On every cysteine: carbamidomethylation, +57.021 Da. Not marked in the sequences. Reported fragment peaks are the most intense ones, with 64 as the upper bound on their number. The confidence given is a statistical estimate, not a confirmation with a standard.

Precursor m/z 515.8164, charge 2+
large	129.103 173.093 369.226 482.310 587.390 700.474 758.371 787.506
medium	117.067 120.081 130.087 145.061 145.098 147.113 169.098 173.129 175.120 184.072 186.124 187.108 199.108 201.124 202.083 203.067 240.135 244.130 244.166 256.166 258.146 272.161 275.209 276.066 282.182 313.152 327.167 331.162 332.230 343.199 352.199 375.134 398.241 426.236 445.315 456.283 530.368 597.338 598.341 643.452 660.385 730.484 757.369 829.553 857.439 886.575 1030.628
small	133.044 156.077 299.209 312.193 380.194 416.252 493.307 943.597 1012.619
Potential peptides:
1. SGVGKTALVAK (0.98)
PTMs: none
Elemental formula: C45H83N13O14
Calculated monoisotopic mass: 1029.6182 Da
Precursor error: +0.0 ppm
Share of listed intensity explained: 30%
Backbone bonds with an ion: 5 of 10
Observed mass: 1029.618 Da
Peak labels: y8 at 787.506; y1-H2O at 129.103; y7 at 730.484; b3 at 244.130; precursor at 1030.628; y1 at 147.113; y9 at 886.575; y2-NH3 at 201.124; y1-NH3 at 130.087; b2 at 145.061; a2 at 117.067; b9-H2O++ at 398.241; y10 at 943.597; y3-H2O at 299.209

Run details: The biological source of the sample is Mus musculus. Tryptic digests of cells analysed on EASY-nLC 1000 coupled to Q Exactive HF, positive nanoESI, data-dependent top-20 HCD, MS1 120000 resolution, m/z 300-1800; searched with MaxQuant/Andromeda. Protease: trypsin. Acquired on Q Exactive HF. Processing: isotope clusters collapsed and converted to charge 1; other peaks left as measured.